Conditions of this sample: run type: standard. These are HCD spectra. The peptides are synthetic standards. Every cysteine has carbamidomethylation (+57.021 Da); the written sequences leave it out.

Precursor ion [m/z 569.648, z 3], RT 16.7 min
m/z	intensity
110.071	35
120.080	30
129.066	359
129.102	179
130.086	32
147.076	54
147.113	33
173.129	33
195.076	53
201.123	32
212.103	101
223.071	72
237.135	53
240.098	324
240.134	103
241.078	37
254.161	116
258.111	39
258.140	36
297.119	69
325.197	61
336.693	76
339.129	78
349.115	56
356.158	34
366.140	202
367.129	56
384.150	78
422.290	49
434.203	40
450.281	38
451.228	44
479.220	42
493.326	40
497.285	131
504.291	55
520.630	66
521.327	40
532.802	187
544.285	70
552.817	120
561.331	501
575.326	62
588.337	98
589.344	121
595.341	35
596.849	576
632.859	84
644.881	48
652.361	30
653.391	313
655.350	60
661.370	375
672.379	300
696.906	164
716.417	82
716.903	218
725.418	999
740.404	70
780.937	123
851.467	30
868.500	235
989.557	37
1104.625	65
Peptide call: EQGSLAPRPVPASRGGK [0.99]
Elemental formula: C72H123N25O23
Calculated monoisotopic mass: 1705.9224 Da
Residues the ladder does not order: E1-Q2, P7-R8, P9-V10, S13-G16
Interpreted peaks:
| m/z | ion |
|---|---|
| 129.102 | y1-H2O |
| 130.086 | y1-NH3 |
| 147.113 | y1 |
| 173.129 | internal SL-CO |
| 201.123 | internal SL |
| 240.098 | b2-H2O |
| 254.161 | internal PR |
| 258.111 | b2 |
| 297.119 | b3-H2O |
| 325.197 | internal APR |
| 336.693 | y7 2+ |
| 384.150 | b4-H2O |
| 450.281 | internal PRPV |
| 504.291 | y5 |
| 552.817 | y11-NH3 2+ |
| 561.331 | y11 2+ |
| 575.326 | y6 |
| 588.337 | y12-NH3 2+ |
| 596.849 | y12 2+ |
| 644.881 | y13-NH3 2+ |
| 653.391 | y13 2+ |
| 655.350 | y7-NH3 |
| 672.379 | y7 |
| 696.906 | y14 2+ |
| 716.417 | y15-H2O 2+ |
| 716.903 | y15-NH3 2+ |
| 725.418 | y15 2+ |
| 780.937 | y16-NH3 2+ |
| 851.467 | y9-NH3 |
| 868.500 | y9 |
| 1104.625 | y11-NH3 |